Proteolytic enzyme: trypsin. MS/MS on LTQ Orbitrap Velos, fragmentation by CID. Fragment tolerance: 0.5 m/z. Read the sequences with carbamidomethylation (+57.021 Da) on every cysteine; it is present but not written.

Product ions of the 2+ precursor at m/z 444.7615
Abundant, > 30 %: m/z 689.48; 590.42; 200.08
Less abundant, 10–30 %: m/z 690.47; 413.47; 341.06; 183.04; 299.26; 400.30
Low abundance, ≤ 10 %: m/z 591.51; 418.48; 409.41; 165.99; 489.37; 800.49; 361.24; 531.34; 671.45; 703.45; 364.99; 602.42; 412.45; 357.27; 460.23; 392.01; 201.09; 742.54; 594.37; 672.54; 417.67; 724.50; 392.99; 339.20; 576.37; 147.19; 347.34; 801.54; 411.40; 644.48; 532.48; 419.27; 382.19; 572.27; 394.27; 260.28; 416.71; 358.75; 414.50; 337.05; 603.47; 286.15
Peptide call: AQVTQTLK
Assignment confidence: 99%
Elemental formula: C38H69N11O13; Theoretical neutral mass: 887.5076 Da; Mass error: +0.9 ppm; Observed mass: 887.508 Da; Stretches of unproven order: T6-K8
Ion assignments: 689.48 = y6+, 590.42 = y5+, 200.08 = b2+, 690.47 = y6+ isotope, 183.04 = b2-NH3+, 299.26 = b3+, 400.30 = b4+, 591.51 = y5+ isotope, 409.41 = y7++, 489.37 = y4+, 800.49 = y7-NH3+, 361.24 = y3+, 671.45 = y6-H2O+, 801.54 = y7-NH3+ isotope